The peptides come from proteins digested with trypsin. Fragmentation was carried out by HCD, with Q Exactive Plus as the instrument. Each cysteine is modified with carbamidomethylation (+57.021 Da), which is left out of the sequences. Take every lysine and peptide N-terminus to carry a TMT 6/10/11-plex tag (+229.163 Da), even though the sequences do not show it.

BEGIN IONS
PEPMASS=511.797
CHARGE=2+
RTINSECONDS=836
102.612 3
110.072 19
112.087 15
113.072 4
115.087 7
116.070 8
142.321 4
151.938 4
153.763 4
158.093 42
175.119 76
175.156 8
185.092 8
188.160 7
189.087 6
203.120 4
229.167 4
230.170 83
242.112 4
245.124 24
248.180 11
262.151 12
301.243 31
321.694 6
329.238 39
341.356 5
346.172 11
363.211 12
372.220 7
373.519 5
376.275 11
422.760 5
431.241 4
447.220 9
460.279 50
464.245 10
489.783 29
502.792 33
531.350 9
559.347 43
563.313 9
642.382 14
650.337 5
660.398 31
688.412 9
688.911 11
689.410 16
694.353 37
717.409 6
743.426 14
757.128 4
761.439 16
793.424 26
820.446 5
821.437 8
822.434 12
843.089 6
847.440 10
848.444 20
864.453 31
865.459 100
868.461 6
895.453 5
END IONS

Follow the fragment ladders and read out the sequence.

The neutral mass of the precursor (m/z 511.797, 2+) is 1021.579 Da.

Start at 19.018 (water plus a proton) and follow the y series from the C-terminus:
y1 175.119: +156.101 = R
y2 262.151: +87.032 = S
y4 464.245: +202.094 = a gap (could be A + M, or T + T, in either order)
y5 563.313: +99.068 = V
y6 694.353: +131.040 = M
End of the y ladder to MH+: 328.23 = V with the terminal +229.16

b series (read from the N-terminus; start 1.007, a proton):
b1 329.238: +328.231 = V with the terminal +229.16
b2 460.279: +131.041 = M
b3 559.347: +99.068 = V
b4 660.398: +101.051 = T
b5 761.439: +101.041 = T
Delta mass, final b ion to full peptide (MH+ minus water): 243.14 = a gap (could be R + S, in either order)

Calculated mass 1021.579 Da; matched peptide VMVTTSR.

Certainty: almost certain
Peak annotations: 112.087 -> imm(R-NH3), 158.093 -> y1-NH3, 175.119 -> y1, 189.087 -> int TS, 230.170 -> tag ion, 245.124 -> y2-NH3, 262.151 -> y2, 301.243 -> a1, 329.238 -> b1, 346.172 -> y3-NH3, 447.220 -> y4-NH3, 460.279 -> b2, 464.245 -> y4, 502.792 -> prec-H2O 2+, 531.350 -> a3, 559.347 -> b3, 563.313 -> y5, 642.382 -> b4-H2O, 660.398 -> b4, 694.353 -> y6, 743.426 -> b5-H2O, 761.439 -> b5